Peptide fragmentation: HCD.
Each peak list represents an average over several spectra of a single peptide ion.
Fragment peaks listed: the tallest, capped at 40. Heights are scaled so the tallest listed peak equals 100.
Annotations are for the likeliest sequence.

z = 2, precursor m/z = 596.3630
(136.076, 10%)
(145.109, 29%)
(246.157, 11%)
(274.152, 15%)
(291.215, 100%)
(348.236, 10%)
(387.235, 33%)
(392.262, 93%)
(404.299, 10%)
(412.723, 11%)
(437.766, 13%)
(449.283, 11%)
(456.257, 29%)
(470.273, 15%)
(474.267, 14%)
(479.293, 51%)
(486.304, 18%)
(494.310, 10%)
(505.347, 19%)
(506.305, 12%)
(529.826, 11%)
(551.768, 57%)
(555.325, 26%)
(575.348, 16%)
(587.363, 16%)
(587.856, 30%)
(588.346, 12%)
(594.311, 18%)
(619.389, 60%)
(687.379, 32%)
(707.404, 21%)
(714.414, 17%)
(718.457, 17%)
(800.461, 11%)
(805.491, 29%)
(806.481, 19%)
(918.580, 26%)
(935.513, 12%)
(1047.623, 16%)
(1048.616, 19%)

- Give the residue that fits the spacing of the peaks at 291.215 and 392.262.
  A gap of 101.047 fits threonine (T), residue mass 101.048.

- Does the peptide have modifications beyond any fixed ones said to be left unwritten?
  Yes, record an iTRAQ 4-plex tag on the N-terminus and an iTRAQ 4-plex tag on K8.

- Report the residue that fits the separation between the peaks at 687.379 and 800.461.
  The residue mass of leucine or isoleucine (L/I) is 113.084, which matches the gap of 113.082.

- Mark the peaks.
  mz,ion
291.215,y1
392.262,y2
619.389,y4
387.235,b2
687.379,b5
805.491,y6
145.109,intact tag
456.257,b3-H2O
918.580,y7
555.325,b4-H2O
806.481,y6 M+1
505.347,y3
718.457,y5
587.363,prec-H2O++
274.152,b1
474.267,b3
246.157,a1
800.461,b6

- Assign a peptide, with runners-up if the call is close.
  [iTRAQ4plex]-ELSVNITK[iTRAQ4plex], probability 0.99

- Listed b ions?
  b1, b2, b3, b5 and b6.

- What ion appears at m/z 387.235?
  Peak at m/z 387.235, assigned b2: the first 2 residues (EL), charge 1+.

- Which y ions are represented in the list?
  y1, y2, y3, y4, y5, y6 and y7.